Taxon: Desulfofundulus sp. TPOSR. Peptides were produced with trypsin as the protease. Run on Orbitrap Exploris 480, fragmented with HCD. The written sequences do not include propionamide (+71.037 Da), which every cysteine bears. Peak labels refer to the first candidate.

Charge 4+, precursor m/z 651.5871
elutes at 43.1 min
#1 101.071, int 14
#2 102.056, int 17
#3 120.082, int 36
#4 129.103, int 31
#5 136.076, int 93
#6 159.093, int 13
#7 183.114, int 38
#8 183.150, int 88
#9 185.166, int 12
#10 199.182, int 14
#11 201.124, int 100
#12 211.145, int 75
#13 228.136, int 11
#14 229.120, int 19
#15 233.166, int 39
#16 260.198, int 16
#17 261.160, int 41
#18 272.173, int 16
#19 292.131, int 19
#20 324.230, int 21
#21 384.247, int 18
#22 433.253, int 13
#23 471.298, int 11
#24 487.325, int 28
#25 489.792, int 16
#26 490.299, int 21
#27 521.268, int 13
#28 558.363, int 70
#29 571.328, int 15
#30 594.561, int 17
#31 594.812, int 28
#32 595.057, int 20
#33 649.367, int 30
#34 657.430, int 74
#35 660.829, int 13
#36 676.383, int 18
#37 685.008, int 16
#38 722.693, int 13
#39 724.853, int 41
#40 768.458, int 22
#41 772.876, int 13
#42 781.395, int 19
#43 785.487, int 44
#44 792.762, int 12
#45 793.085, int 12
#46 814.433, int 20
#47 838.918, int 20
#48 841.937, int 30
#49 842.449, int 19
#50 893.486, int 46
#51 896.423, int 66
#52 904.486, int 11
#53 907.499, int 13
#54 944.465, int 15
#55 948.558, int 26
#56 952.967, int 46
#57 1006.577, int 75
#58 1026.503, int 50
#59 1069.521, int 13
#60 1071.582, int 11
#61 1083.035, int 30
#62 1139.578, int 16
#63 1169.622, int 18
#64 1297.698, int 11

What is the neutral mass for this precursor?
2602.319 Da, calculated as (m/z − 1.00728) × 4.

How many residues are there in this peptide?
Residue count: 22.

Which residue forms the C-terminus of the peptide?
Lysine, K.

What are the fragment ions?
201.124 -> a2+, 136.076 -> Y immonium, 896.423 -> y15++, 1026.503 -> y17++, 952.967 -> y16++, 724.853 -> y12++, 261.160 -> y2+, 120.082 -> F immonium, 129.103 -> y1-H2O+, 1083.035 -> y18++, 594.812 -> y20++++ isotope, 324.230 -> int. PLL, 490.299 -> y4+, 838.918 -> y14++, 229.120 -> b2+, 781.395 -> y13++, 676.383 -> y5+, 594.561 -> y20++++, 102.056 -> a1+, 1139.578 -> y19++, 944.465 -> y16-NH3++, 159.093 -> W immonium, 772.876 -> y13-NH3++, 660.829 -> y10++, 521.268 -> y13+++, 1069.521 -> y8+, 471.298 -> int. PLLF

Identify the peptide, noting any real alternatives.
EVPLLFLDDLGAHNYTEWTKNK, probability 99%
Another precursor seems to contribute: VLGLHEPFLYQVAGAVIK [z=3] - 260.198 -> y2+, 487.325 -> y5+, 558.363 -> y6+, 649.367 -> b6+, 657.430 -> y7+, 948.558 -> y9+, 1006.577 -> b9+, 1297.698 -> b11+